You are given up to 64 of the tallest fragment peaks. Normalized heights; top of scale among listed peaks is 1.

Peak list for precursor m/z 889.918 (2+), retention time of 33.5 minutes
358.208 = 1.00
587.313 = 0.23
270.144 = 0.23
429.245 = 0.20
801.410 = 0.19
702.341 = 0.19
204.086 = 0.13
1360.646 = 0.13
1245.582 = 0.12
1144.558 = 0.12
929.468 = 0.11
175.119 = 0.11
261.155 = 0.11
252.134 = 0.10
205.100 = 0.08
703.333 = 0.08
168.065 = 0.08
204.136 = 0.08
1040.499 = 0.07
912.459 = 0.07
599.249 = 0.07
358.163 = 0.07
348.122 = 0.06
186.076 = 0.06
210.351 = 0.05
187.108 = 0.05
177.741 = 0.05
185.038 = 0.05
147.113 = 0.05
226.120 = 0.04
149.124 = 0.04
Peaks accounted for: y1 +K (147.113) | y2 +G (204.136) | y3 +G (261.155) | y4 +P (358.208) | y5 +A (429.245) | y7 +GT (587.313) | y8 +D (702.341) | y9 +V (801.410) | y10 +Q (929.468) | y12 +SQ (1144.558) | y14 +DT (1360.646) | b2 +VS (187.108) | y11-NH3 (1040.499) | b3-H2O (270.144) | int(APG) (226.120) | int(TMD) (348.122)
Potential peptides:
1. VSTMDTSQQVDGTAPGGK [0.99]
PTMs: none
Formula: C71H119N21O30S
Share of listed intensity explained: 71%
Backbone bonds with an ion: 12 of 17
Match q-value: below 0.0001

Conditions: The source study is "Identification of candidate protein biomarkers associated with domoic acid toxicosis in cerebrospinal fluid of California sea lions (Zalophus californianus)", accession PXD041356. Sampled organism(s): Zalophus californianus. Recorded for this sample: material: cerebrospinal fluid; setting: stranded animals in rehabilitation, collected post-mortem. The proteins were cleaved with trypsin. The peptides were measured on Orbitrap Fusion Lumos.